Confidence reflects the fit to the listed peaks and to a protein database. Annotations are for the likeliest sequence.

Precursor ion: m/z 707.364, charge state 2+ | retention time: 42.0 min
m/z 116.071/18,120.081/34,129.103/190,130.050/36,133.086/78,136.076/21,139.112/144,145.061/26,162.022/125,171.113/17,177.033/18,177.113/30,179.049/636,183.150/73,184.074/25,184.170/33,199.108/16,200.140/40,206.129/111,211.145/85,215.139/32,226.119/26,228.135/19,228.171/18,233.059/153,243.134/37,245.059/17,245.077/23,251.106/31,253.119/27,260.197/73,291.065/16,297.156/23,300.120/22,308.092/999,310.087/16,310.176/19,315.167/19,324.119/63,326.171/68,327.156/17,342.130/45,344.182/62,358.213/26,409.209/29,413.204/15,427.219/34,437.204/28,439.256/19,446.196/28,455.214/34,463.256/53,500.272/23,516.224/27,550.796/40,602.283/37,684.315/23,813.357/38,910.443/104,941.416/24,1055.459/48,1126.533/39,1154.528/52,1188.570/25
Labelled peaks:
260.197,y2
1154.528,b10
1055.459,b9
1126.533,a10
813.357,b7
516.224,b4
941.416,b8
684.315,b6
Suggested sequence: [+42.0106]-MDRAPAEQNVKL
ID confidence: 0.90
PTMs: acetylation on the N-terminus; Molecular formula: C59H100N18O20S; Matched intensity: 7%; Bonds covered: 6 of 11; Protein's organism: Mus musculus; Order not fixed by the main ion series: M1-A4, P5-A6, K11-L12

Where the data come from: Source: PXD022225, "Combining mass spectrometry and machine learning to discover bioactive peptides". Sample: Mus musculus. No protease step here; the peptides were measured undigested. Ion dissociation was performed by HCD.